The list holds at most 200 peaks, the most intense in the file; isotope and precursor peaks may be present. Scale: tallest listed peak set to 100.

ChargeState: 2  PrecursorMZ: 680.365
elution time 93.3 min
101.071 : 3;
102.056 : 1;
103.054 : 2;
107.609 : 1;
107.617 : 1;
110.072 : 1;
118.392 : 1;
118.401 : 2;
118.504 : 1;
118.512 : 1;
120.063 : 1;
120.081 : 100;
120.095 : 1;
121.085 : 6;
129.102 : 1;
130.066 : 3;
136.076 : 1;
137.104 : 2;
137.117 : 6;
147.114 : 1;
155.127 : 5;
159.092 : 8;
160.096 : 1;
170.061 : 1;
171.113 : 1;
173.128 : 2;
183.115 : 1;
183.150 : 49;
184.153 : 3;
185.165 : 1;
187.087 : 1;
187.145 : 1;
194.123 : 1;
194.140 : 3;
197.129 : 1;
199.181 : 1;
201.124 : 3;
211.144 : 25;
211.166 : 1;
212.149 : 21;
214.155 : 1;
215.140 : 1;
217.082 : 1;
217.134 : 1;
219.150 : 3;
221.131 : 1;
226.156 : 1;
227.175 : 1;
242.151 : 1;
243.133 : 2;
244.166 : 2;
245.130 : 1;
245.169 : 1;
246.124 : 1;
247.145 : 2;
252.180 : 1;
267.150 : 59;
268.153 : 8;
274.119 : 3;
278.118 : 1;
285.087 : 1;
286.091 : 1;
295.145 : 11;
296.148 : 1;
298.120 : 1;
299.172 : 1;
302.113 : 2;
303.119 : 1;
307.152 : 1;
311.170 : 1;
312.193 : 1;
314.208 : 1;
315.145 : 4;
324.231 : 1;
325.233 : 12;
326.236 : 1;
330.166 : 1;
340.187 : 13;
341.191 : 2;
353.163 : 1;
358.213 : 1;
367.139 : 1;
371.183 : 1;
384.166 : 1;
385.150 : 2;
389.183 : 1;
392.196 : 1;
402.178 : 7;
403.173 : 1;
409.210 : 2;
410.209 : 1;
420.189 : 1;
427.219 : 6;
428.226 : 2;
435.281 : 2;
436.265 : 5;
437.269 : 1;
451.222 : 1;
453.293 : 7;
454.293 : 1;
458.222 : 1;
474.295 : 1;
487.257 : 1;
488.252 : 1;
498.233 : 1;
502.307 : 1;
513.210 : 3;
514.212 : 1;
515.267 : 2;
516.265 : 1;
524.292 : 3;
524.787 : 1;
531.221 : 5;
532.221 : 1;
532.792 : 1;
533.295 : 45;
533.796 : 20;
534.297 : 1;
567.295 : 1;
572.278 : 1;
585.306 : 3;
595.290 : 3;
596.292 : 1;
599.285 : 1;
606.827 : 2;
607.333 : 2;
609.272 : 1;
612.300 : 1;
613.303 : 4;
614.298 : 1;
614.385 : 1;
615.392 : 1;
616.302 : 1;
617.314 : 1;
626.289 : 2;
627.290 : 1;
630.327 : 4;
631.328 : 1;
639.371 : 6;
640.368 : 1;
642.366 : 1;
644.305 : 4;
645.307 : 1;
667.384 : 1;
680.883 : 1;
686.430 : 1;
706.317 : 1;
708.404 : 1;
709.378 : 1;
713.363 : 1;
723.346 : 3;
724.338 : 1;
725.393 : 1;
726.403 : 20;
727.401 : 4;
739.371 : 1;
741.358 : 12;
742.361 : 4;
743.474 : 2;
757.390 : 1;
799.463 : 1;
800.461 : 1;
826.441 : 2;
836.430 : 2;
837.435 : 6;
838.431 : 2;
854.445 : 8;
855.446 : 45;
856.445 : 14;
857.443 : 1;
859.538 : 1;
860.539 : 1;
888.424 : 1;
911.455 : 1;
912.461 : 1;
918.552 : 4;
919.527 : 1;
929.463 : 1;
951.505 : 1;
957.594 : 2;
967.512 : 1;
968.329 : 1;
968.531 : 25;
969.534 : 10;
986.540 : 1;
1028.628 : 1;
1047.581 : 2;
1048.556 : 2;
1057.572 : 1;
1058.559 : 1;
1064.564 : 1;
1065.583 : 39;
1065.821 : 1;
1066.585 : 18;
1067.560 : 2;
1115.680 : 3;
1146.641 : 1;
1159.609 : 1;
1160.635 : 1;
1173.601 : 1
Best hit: FFPLESWQIGK[+8.0142] (confident, 99%)
Formula: C61[13C]6H94N12[15N]2O16 | Share of listed intensity explained: 79% | Cleavages seen: 9 of 10 | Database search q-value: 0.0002 | Protein: D-dopachrome decarboxylase (DDT, P30046) | Position in protein: 100-110 | Protein's organism: Homo sapiens | Precursor neutral mass: 1358.715 Da
Marked peaks: 155.127 y1 +K[+8.0142]; 325.233 y3 +IG; 453.293 y4 +Q; 639.371 y5 +W; 726.403 y6 +S; 855.446 y7 +E; 968.531 y8 +L; 1065.583 y9 +P; 533.295 y9^2; 606.827 y10^2 +F; 295.145 b2 +FF; 392.196 b3 +P; 137.117 y1-18; 194.140 y2-18; 435.281 y4-18; 436.265 y4-17; 709.378 y6-17; 837.435 y7-18; 951.505 y8-17; 1047.581 y9-18; 1048.556 y9-17; 524.292 y9-18^2; 524.787 y9-17^2; 267.150 a2; 171.113 int(IG); 183.150 int(PL-28); 211.144 int(PL); 214.155 int(QI-28); 215.140 int(LE-28); 217.082 int(ES); 217.134 int(FP-28); 242.151 int(QI); 243.133 int(LE); 245.130 int(FP); 246.124 int(SW-28); 274.119 int(SW); 299.172 int(QIG); 315.145 int(WQ); 330.166 int(LES); 340.187 int(PLE); 358.213 int(FPL); 384.166 int(SWQ-18); 402.178 int(SWQ); 427.219 int(PLES); 487.257 int(FPLE); 531.221 int(ESWQ); 613.303 int(PLESW); 741.358 int(PLESWQ); 101.071 Imm-Q; 102.056 Imm-E; 120.081 Imm-F; 159.092 Imm-W; 121.085 Imm-F M+1; 160.096 Imm-W M+1; 184.153 int(PL-28) M+1; 268.153 a2 M+1; 296.148 b2 M+1; 326.236 y3 M+1; 341.191 int(PLE) M+1; 428.226 int(PLES) M+1; 437.269 y4-17 M+1; 454.293 y4 M+1; 532.221 int(ESWQ) M+1; 533.796 y9^2 M+1; 534.297 y9^2 M+2; 607.333 y10^2 M+1; 727.401 y6 M+1; 742.361 int(PLESWQ) M+1; 838.431 y7-18 M+1; 856.445 y7 M+1; 857.443 y7 M+2; 969.534 y8 M+1; 1066.585 y9 M+1

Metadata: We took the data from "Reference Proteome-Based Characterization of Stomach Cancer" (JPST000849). Species sampled: Homo sapiens. Experimental condition: strain: SNU-1; material: cells; health: stomach cancer; fraction: fraction 7. Proteolytic enzyme: trypsin. Fragmentation by HCD; spectra measured on Q Exactive.